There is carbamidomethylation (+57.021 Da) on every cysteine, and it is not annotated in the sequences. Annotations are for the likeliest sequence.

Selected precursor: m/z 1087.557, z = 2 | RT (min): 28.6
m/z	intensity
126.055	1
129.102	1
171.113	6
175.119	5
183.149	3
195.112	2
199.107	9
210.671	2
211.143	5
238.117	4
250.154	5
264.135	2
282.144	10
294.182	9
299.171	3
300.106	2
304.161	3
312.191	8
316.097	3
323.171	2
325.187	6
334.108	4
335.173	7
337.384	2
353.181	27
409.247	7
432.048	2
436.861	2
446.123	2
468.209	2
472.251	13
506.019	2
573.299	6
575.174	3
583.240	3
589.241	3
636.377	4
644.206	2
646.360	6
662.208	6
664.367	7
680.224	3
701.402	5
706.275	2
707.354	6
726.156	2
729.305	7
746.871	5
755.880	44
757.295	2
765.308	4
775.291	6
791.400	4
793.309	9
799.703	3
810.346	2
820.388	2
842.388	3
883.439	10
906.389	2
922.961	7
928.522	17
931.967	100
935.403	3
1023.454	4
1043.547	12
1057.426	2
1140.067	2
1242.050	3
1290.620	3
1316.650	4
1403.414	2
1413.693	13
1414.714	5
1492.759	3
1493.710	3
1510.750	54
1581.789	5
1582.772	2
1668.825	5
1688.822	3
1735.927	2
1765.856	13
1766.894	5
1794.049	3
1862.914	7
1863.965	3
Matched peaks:
931.967  y18(2+)
1510.750  y14
755.880  y14(2+)
353.181  internal-PPSA
928.522  y8
1765.856  y17
472.251  y4
1413.693  y13
1043.547  y9
883.439  y17(2+)
282.144  internal-PPS
199.107  b2
294.182  b3-H2O
312.191  b3
409.247  b4
664.367  b7
922.961  y18-H2O(2+)
1862.914  y18
573.299  y5
646.360  b7-H2O
171.113  a2
707.354  y13(2+)
175.119  y1
701.402  y6
1668.825  y16
746.871  y14-H2O(2+)
1581.789  y15
211.143  internal-PL
791.400  y15(2+)
1316.650  y12
183.149  internal-PL-CO
1493.710  y14-NH3
1492.759  y14-H2O
583.240  internal-PPSADD
304.161  y2
264.135  internal-PPS-H2O
468.209  internal-PPSAD
195.112  internal-PP
Likeliest peptide: TPLPPSAPPSADDNIKTPAER - 99%
Cleavages seen: 15 of 20 | Neutral mass: 2173.099 Da

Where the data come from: Sample conditions: run type: standard. Spectra were acquired by HCD fragmentation. Origin: chemical peptide synthesis.